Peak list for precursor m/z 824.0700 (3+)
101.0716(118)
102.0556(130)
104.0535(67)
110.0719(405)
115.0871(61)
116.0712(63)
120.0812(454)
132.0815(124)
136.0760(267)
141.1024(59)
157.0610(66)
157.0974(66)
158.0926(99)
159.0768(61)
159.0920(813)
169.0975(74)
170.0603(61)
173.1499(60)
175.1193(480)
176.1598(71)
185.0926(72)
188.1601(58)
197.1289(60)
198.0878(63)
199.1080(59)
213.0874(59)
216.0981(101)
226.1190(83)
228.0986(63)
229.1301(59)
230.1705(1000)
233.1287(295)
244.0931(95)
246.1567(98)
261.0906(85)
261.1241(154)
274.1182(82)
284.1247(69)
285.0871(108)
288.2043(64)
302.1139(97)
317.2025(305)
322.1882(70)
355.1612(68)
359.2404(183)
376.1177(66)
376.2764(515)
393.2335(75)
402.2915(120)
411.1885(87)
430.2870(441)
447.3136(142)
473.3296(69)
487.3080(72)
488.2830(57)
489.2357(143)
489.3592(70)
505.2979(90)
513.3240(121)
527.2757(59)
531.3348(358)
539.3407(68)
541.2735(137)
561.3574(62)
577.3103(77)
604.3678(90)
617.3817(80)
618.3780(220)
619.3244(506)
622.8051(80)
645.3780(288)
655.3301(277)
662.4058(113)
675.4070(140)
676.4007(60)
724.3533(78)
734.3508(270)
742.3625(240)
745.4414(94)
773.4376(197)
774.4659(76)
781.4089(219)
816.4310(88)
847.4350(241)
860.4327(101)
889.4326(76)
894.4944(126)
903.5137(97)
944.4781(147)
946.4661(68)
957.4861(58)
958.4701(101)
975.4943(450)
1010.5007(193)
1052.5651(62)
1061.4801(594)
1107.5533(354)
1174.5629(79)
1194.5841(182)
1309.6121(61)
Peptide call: [TMT6plex]-SLTNQSDWDSPYLDMELAR 99%
Chemical formula: C104[13C]4H165N26[15N]O37S
Theoretical neutral mass: 2469.1685 Da
Precursor error: +8.0 ppm
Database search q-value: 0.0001
From protein: Synaptopodin 2-like protein (Synpo2l, Q8BWB1)
Protein positions: 342-360
Fragment matches: 101.07 -> immonium Q | 102.06 -> immonium E | 104.05 -> immonium M | 136.08 -> immonium Y | 158.09 -> y1-NH3+ | 159.09 -> immonium W | 175.12 -> y1+ | 229.13 -> y2-NH3+ | 230.17 -> cleaved tag | 246.16 -> y2+ | 317.20 -> b1+ | 359.24 -> y3+ | 376.12 -> DME internal | 402.29 -> a2+ | 430.29 -> b2+ | 488.28 -> y4+ | 489.24 -> PYLD internal | 513.32 -> b3-H2O+ | 531.33 -> b3+ | 617.38 -> a4+ | 619.32 -> y5+ | 645.38 -> b4+ | 734.35 -> y6+ | 745.44 -> a5+ | 773.44 -> b5+ | 847.44 -> y7+ | 957.49 -> b7-H2O+ | 958.47 -> b7-NH3+ | 975.49 -> b7+ | 1010.50 -> y8+ | 1107.55 -> y9+ | 1194.58 -> y10+ | 1309.61 -> y11+

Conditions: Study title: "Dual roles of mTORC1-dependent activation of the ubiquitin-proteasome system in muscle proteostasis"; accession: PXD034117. This one is from Mus musculus. Sample details: material: skeletal muscle. Proteins were digested with trypsin. MS instrument: Q Exactive HF.